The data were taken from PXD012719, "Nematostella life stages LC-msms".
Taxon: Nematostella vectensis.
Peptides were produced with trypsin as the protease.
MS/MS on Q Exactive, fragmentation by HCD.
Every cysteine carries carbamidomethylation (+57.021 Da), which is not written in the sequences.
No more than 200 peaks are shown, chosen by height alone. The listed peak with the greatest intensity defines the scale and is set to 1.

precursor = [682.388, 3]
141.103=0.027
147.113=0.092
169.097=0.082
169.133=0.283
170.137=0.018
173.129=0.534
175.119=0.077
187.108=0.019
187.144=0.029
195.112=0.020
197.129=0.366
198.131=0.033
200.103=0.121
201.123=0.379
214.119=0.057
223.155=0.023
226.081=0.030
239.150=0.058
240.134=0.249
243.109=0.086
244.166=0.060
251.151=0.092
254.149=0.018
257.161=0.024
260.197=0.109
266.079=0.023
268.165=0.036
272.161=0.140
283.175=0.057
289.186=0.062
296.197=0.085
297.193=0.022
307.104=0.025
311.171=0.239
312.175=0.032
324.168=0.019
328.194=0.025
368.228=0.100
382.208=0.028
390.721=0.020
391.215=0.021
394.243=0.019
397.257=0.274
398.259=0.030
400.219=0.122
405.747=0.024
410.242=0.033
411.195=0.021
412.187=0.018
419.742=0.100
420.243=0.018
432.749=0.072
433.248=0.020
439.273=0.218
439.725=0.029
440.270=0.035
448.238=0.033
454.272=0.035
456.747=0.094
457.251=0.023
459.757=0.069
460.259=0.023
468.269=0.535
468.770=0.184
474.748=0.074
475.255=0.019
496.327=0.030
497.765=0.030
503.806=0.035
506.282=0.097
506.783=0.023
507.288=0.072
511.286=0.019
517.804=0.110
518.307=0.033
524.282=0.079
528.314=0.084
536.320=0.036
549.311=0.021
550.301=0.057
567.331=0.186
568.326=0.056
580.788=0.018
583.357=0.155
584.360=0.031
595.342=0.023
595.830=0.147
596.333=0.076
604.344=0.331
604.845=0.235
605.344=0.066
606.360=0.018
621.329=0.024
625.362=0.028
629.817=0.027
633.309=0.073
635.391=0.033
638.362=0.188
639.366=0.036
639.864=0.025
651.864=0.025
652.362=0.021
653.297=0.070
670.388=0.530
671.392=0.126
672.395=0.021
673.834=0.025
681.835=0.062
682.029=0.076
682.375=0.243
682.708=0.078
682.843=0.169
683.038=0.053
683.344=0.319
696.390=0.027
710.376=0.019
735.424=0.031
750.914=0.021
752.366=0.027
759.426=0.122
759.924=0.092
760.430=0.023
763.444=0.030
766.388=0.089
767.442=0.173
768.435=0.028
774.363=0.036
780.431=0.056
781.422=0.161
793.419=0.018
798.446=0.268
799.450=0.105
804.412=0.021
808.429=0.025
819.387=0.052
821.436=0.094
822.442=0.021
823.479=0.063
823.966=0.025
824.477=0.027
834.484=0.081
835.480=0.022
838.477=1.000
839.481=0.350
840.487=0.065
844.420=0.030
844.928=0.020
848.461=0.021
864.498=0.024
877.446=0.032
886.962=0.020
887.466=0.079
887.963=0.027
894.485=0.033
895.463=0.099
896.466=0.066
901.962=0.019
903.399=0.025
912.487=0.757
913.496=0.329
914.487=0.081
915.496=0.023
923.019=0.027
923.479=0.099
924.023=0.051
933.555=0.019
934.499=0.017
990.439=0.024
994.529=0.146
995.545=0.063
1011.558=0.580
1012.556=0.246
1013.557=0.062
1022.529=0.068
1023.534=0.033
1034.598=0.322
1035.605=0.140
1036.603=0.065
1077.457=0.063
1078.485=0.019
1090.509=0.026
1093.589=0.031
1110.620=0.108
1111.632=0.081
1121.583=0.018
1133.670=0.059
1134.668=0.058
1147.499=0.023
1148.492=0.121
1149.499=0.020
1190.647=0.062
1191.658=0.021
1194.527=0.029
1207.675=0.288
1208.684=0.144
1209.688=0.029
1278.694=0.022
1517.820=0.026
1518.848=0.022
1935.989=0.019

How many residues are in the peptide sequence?
20 residues in total.

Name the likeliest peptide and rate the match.
1. SLAQKPAAAPVVNQSSVHLK - high

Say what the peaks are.
141.103 -> int(PA-CO) | 147.113 -> y1 | 169.097 -> int(PA) | 169.133 -> int(PV-CO) | 170.137 -> int(PV-CO) M+1 | 173.129 -> a2 | 187.108 -> int(SV) | 197.129 -> int(PV) | 198.131 -> int(PV) M+1 | 200.103 -> int(AQ) | 201.123 -> b2 | 214.119 -> int(VN) | 223.155 -> int(HL-CO) | 240.134 -> int(PAA) | 243.109 -> int(NQ) | 244.166 -> a3 | 251.151 -> int(HL) | 254.149 -> b3-H2O | 257.161 -> int(QK) | 260.197 -> y2 | 268.165 -> int(APV) | 272.161 -> b3 | 283.175 -> y5-H2O++ | 296.197 -> int(PVV) | 297.193 -> int(KPA) | 311.171 -> int(PAAA) | 312.175 -> int(PAAA) M+1 | 324.168 -> int(SVH) | 368.228 -> int(KPAA) | 382.208 -> b4-H2O | 390.721 -> y7-H2O++ | 391.215 -> y7-NH3++ | 397.257 -> y3 | 398.259 -> y3 M+1 | 400.219 -> b4 | 410.242 -> int(PVVN) | 419.742 -> b9++ | 420.243 -> b9++ M+1 | 448.238 -> y8-NH3++ | 456.747 -> y8++ | 457.251 -> y8++ M+1 | 459.757 -> b10-NH3++ | 460.259 -> b10-NH3++ M+1 | 468.269 -> b10++ | 468.770 -> b10++ M+1 | 496.327 -> y4 | 497.765 -> y9-NH3++ | 506.282 -> y9++ | 506.783 -> y9++ M+1 | 511.286 -> b5-NH3 | 517.804 -> b11++ | 518.307 -> b11++ M+1 | 528.314 -> b5 | 583.357 -> y5 | 584.360 -> y5 M+1 | 595.342 -> y11-H2O++ | 595.830 -> y11-NH3++ | 596.333 -> y11-NH3++ M+1 | 604.344 -> y11++ | 604.845 -> y11++ M+1 | 605.344 -> y11++ M+2 | 625.362 -> b6 | 670.388 -> y6 | 671.392 -> y6 M+1 | 672.395 -> y6 M+2 | 750.914 -> y15-NH3++ | 759.426 -> y15++ | 759.924 -> y15++ M+1 | 760.430 -> y15++ M+2 | 767.442 -> b8 | 780.431 -> y7-H2O | 781.422 -> y7-NH3 | 798.446 -> y7 | 799.450 -> y7 M+1 | 823.479 -> y16++ | 838.477 -> b9 | 839.481 -> b9 M+1 | 840.487 -> b9 M+2 | 894.485 -> y8-H2O | 895.463 -> y8-NH3 | 896.466 -> y8-NH3 M+1 | 912.487 -> y8 | 913.496 -> y8 M+1 | 923.019 -> y18++ | 994.529 -> y9-NH3 | 1011.558 -> y9 | 1012.556 -> y9 M+1 | 1013.557 -> y9 M+2 | 1034.598 -> b11 | 1035.605 -> b11 M+1 | 1036.603 -> b11 M+2 | 1093.589 -> y10-NH3 | 1110.620 -> y10 | 1111.632 -> y10 M+1 | 1133.670 -> b12 | 1134.668 -> b12 M+1 | 1190.647 -> y11-NH3 | 1191.658 -> y11-NH3 M+1 | 1207.675 -> y11 | 1208.684 -> y11 M+1 | 1209.688 -> y11 M+2

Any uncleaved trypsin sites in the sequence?
No, none.

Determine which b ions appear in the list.
b2, b3, b4, b5, b6, b8, b9, b10, b11 and b12.

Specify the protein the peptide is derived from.
Coatomer subunit delta (NEMVEDRAFT_v1g192736, A7SRJ1), residues 263 to 282.